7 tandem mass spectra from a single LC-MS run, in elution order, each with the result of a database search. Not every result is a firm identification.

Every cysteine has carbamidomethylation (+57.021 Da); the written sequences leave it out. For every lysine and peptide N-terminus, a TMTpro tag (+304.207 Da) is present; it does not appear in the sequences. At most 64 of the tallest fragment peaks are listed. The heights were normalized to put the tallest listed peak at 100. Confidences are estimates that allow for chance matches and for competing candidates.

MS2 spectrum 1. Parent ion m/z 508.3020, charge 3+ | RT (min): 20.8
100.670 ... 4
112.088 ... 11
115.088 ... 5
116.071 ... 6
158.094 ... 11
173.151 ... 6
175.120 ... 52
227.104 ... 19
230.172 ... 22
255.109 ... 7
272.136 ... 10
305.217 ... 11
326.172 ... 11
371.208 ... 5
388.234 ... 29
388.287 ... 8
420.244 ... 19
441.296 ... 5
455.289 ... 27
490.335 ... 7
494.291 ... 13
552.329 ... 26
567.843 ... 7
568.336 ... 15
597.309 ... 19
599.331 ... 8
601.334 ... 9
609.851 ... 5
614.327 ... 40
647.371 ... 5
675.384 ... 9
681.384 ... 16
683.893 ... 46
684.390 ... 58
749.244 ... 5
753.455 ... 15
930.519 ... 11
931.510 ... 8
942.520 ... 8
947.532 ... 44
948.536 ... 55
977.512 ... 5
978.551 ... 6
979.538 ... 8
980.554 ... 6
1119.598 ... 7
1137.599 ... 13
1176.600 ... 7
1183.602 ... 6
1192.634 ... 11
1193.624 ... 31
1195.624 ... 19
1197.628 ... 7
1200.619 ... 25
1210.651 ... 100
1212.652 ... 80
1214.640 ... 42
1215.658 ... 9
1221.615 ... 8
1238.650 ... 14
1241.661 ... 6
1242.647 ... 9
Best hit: DGKPEVNR
Assignment confidence: 0.95
Formula: C53[13C]14H113N15[15N]4O20 | Backbone bonds with an ion: 4 of 7 | Measured neutral mass: 1521.884 Da | Order taken from the database: G2-K3, P4-E5, V6-N7
Annotation: y1 = 175.120, y3 = 388.234, y5 = 614.327, y7(2+) = 552.329, b1 = 420.244, b3(2+) = 455.289, b5(2+) = 568.336, y1-NH3 = 158.094, y2-NH3 = 272.136, y3-NH3 = 371.208, y5-NH3 = 597.309, internal-PEV = 326.172, immonium R-NH3 = 112.088, whole tag = 305.217

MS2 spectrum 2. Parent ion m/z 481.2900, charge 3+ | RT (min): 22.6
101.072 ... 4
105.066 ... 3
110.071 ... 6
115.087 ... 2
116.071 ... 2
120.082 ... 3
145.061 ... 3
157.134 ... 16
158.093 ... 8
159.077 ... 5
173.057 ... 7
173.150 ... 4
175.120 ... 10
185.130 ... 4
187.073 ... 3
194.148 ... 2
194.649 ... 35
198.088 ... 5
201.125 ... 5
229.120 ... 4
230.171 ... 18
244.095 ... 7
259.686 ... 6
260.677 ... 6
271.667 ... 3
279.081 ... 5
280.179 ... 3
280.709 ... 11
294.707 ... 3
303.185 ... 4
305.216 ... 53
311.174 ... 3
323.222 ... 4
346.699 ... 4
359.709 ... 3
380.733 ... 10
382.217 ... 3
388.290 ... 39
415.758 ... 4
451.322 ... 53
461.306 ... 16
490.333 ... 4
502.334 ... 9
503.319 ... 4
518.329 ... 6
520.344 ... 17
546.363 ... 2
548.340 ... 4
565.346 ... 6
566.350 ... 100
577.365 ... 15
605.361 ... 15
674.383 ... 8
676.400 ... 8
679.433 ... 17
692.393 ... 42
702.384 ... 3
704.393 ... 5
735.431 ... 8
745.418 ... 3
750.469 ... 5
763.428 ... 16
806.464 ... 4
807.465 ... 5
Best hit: TASQAIDK
Assignment confidence: 0.50
Other contenders: TASQADIK, probability 0.20
Two adjacent residues could be the other way round.
Measured neutral mass: 1440.848 Da
Annotation, assuming the first: y1 = 451.322, y2 = 566.350, y3 = 679.433, y4 = 750.469, b4 = 692.393, b5 = 763.428, y2-H2O = 548.340, b4-H2O = 674.383, b5-H2O = 745.418, a5 = 735.431, immonium Q = 101.072, whole tag = 305.216

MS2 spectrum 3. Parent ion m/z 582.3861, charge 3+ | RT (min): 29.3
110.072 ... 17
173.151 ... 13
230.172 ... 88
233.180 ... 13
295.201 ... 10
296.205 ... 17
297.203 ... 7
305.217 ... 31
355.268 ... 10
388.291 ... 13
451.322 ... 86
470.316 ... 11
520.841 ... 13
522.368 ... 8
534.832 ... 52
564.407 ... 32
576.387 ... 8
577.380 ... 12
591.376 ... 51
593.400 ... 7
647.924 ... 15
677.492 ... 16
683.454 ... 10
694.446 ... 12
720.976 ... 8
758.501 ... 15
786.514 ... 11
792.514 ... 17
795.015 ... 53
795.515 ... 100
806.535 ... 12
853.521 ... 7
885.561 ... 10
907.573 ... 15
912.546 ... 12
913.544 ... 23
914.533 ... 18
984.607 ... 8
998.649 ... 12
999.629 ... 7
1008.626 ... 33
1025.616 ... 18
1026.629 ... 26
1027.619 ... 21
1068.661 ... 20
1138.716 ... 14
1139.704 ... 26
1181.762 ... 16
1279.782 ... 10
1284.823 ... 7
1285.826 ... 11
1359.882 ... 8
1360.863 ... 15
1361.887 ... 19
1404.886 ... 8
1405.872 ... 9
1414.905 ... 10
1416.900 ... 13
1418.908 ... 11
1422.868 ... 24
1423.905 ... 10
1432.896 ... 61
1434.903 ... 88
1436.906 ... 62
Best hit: KTTEILK
Assignment confidence: 0.50
Other contenders: KTTELIK, probability 0.50
I/L variants: identical fragment masses.
Measured neutral mass: 1744.136 Da
Annotation, assuming the first: y1 = 451.322, y2 = 564.407, y3 = 677.492, y4 = 806.535, y6 = 1008.626, b3(2+) = 470.316, b4 = 1068.661, b4(2+) = 534.832, b5(2+) = 591.376, b6(2+) = 647.924, parent-H2O(3+) = 576.387, whole tag = 305.217

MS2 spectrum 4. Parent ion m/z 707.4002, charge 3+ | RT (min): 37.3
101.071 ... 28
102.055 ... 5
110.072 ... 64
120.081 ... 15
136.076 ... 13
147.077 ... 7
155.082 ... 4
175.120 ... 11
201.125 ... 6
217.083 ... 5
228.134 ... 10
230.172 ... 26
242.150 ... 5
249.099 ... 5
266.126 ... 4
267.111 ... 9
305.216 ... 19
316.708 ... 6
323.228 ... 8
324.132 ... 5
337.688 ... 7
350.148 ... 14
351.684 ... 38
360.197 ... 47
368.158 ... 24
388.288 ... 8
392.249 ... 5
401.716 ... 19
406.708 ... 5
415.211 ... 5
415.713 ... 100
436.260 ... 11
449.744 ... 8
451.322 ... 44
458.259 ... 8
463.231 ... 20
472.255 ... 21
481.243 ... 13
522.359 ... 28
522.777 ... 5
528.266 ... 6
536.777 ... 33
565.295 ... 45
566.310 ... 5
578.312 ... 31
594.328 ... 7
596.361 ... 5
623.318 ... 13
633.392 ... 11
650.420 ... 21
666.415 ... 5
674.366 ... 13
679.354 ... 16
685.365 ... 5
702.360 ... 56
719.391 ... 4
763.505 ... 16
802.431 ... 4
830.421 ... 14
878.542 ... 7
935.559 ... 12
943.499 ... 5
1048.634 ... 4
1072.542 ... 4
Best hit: MEHQLELGNLQAK picked at isotope +1
Assignment confidence: 0.90
Formula: C80[13C]14H157N21[15N]4O27S | Backbone bonds with an ion: 10 of 12 | Measured neutral mass: 2119.179 Da (M+1 peak) | Order taken from the database: L7-N9
Annotation: y1 = 451.322, y2 = 522.359, y3 = 650.420, y4 = 763.505, b1 = 436.260, b2 = 565.295, b3 = 702.360, b3(2+) = 351.684, b4 = 830.421, b4(2+) = 415.713, b5 = 943.499, b5(2+) = 472.255, b6 = 1072.542, b6(2+) = 536.777, y3-NH3 = 633.392, b4-H2O(2+) = 406.708, b6-NH3(2+) = 528.266, a3 = 674.366, internal-NL = 228.134, internal-QL = 242.150, internal-EH-H2O = 249.099, internal-HQ = 266.126, internal-EH = 267.111, immonium Q = 101.071, immonium E = 102.055, immonium H = 110.072, whole tag = 305.216

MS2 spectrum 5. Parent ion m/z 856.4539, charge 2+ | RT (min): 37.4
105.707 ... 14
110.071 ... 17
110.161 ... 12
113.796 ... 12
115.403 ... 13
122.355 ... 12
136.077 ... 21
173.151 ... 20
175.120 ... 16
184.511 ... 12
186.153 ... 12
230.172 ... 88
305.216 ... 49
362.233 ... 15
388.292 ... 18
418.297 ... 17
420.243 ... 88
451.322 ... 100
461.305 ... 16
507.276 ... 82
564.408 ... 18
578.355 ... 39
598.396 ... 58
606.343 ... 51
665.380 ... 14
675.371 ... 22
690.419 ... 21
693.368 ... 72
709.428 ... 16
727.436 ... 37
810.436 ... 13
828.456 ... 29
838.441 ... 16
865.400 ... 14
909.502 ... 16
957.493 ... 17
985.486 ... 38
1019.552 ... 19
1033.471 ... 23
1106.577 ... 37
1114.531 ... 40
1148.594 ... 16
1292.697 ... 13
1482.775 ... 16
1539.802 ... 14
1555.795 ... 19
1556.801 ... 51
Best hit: DSVSYEEFK
Assignment confidence: 0.90
Formula: C65[13C]14H120N12[15N]4O25 | Backbone bonds with an ion: 7 of 8 | Measured neutral mass: 1710.893 Da | Order taken from the database: Y5-E6
Annotation: y1 = 451.322, y2 = 598.396, y3 = 727.436, y5 = 1019.552, y6 = 1106.577, y8 = 1292.697, b1 = 420.243, b2 = 507.276, b3 = 606.343, b4 = 693.368, b6 = 985.486, b7 = 1114.531, y3-H2O = 709.428, b4-H2O = 675.371, b5-H2O = 838.441, a3 = 578.355, a4 = 665.380, a6 = 957.493, immonium Y = 136.077, whole tag = 305.216

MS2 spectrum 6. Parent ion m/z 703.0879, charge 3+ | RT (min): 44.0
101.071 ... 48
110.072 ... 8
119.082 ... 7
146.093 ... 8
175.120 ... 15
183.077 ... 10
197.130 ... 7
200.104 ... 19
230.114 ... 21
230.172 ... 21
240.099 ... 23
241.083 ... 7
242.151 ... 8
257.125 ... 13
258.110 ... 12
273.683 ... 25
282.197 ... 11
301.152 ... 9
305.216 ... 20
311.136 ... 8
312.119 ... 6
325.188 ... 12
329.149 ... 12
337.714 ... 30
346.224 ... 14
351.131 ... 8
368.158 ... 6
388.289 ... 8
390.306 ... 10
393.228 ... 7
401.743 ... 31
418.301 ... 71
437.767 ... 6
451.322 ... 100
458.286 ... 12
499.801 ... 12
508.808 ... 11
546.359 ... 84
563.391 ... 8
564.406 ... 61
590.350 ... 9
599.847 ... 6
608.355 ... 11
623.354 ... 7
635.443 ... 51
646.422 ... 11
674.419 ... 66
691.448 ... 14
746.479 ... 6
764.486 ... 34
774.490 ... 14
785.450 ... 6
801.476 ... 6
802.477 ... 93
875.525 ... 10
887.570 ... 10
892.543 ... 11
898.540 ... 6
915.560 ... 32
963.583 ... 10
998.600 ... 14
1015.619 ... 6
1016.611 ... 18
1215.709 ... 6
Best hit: LQQQLTQAQEALK
Assignment confidence: 0.99
Formula: C80[13C]14H161N21[15N]4O28 | Backbone bonds with an ion: 12 of 12 | Measured neutral mass: 2106.242 Da | Order taken from the database: none
Annotation: y1 = 451.322, y2 = 564.406, y3 = 635.443, y4 = 764.486, y5 = 892.543, y6 = 963.583, b1 = 418.301, b2 = 546.359, b3 = 674.419, b4 = 802.477, b5 = 915.560, b6 = 1016.611, b8 = 1215.709, y4-H2O = 746.479, y5-NH3 = 875.525, y5-H2O(2+) = 437.767, b4-NH3 = 785.450, b5-NH3 = 898.540, b6-H2O = 998.600, a1 = 390.306, a3 = 646.422, a5 = 887.570, internal-QA = 200.104, internal-TQ = 230.114, internal-QE-H2O = 240.099, internal-QL = 242.151, internal-QQ = 257.125, internal-QE = 258.110, internal-TQA = 301.152, internal-AQE-H2O = 311.136, internal-AQE = 329.149, immonium Q = 101.071, whole tag = 305.216

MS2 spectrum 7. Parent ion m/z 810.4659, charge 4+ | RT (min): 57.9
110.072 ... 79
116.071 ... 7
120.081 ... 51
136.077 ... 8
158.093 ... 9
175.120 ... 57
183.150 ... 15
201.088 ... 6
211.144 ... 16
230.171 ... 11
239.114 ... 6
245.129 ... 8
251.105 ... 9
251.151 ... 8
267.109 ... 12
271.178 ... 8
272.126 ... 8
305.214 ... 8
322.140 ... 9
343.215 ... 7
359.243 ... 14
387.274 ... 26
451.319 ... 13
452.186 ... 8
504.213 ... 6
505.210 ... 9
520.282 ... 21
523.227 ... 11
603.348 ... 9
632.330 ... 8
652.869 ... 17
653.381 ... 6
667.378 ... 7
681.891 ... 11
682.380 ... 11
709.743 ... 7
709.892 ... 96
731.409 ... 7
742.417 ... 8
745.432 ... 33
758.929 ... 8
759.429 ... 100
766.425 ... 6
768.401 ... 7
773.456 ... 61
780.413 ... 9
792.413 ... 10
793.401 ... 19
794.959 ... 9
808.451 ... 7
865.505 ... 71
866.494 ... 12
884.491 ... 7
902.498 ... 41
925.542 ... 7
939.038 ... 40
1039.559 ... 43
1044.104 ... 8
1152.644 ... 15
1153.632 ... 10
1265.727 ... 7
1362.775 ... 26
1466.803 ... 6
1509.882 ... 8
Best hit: SFQAERPALNVVIFPLLHEGLTDVIR
Assignment confidence: 0.99
Formula: C143[13C]7H241N37[15N]2O40 | Backbone bonds with an ion: 14 of 25 | Measured neutral mass: 3237.834 Da | Order taken from the database: S1-Q3, A4-L9, V12-I13, G20-L21, T22-D23, V24-I25
Annotation: y1 = 175.120, y3 = 387.274, y5 = 603.348, y7 = 773.456, y8 = 902.498, y9 = 1039.559, y9(2+) = 520.282, y10 = 1152.644, y11 = 1265.727, y12 = 1362.775, y12(2+) = 681.891, b3 = 667.378, b9(2+) = 652.869, b10(2+) = 709.892, b11(2+) = 759.429, b13(2+) = 865.505, b14(2+) = 939.038, b16(2+) = 1044.104, y1-NH3 = 158.093, y2-NH3 = 271.178, y8-H2O = 884.491, internal-PL-CO = 183.150, internal-AE = 201.088, internal-PL = 211.144, internal-HE-CO = 239.114, internal-FP = 245.129, internal-LH = 251.151, internal-HE = 267.109, immonium H = 110.072, immonium F = 120.081, whole tag = 305.214

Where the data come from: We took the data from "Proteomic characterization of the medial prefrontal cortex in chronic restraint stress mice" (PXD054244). Origin (species): Mus musculus. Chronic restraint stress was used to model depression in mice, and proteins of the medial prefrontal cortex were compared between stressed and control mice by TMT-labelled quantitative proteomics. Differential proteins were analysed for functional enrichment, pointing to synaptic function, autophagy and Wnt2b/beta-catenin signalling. Digestion of the proteins employed trypsin. Data acquired on Orbitrap Fusion Lumos.